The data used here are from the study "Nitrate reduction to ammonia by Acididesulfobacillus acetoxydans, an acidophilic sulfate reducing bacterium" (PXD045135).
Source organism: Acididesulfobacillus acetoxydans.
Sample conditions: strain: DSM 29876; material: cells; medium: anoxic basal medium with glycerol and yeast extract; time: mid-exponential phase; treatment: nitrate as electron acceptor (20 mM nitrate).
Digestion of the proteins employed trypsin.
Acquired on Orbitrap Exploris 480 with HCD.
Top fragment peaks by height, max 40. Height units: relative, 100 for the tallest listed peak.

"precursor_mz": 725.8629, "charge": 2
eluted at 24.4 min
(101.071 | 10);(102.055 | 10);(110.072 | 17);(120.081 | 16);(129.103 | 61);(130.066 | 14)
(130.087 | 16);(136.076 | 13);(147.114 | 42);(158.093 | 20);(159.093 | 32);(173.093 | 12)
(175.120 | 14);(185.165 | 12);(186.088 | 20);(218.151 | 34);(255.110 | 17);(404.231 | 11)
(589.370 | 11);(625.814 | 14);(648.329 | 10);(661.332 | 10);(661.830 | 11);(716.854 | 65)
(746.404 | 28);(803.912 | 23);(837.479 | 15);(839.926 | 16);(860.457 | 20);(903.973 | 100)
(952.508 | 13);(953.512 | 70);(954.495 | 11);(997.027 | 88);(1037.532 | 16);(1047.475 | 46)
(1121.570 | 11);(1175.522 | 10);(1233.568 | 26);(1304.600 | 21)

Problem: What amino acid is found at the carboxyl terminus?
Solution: Lysine, symbol K.

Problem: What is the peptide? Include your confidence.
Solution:
  EAEEDRLGFWAK (fairly high)

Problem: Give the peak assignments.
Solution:
716.854,prec-H2O 2+
129.103,y1-H2O
1047.475,b9
147.114,y1
218.151,y2
159.093,immonium W
1233.568,b10
1304.600,b11
130.087,y1-NH3
120.081,immonium F
625.814,y10 2+
173.093,a2
404.231,y3
1121.570,y9
661.830,y11 2+ isotope
661.332,y11 2+
102.055,a1

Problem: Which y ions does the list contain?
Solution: y1, y2, y3, y9, y10 and y11.

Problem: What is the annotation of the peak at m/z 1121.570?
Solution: The peak at m/z 1121.570 is y9: the last 9 residues (EDRLGFWAK), charge 1+.

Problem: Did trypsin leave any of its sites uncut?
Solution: The count is 1, after R6.